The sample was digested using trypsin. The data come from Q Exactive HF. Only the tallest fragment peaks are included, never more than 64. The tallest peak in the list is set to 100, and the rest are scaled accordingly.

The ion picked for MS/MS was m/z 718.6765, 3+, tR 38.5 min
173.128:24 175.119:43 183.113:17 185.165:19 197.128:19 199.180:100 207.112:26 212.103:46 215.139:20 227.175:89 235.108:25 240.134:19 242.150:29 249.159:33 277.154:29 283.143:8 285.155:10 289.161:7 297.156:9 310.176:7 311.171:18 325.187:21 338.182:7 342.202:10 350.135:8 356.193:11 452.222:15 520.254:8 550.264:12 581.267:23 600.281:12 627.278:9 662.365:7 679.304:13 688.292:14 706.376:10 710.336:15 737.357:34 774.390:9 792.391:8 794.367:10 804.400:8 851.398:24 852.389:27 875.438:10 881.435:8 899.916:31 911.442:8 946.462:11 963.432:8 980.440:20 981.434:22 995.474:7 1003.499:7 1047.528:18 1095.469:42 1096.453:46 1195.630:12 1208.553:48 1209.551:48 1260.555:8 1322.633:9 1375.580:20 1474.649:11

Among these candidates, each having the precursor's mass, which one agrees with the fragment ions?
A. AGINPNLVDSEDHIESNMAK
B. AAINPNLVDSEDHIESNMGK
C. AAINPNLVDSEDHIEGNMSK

Candidate A, AGINPNLVDSEDHIESNMAK. How many b and y ions does each candidate match? 12 for A, 0 for B and 0 for C.

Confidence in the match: near certain
Marked peaks: b3 (242.150), internal GIN (285.155), internal INP (325.187), b4-18 (338.182), b4 (356.193), y5 (550.264), b7-18 (662.365), y6 (679.304), y12(2+) (688.292), y7-18 (774.390), y7 (792.391), y14(2+) (794.367), y15(2+) (851.398), y16(2+) (899.916), y8-18 (911.442), b12-17 (1208.553), b12-17 13C (1209.551), y11 (1260.555), y12 (1375.580), y13 (1474.649)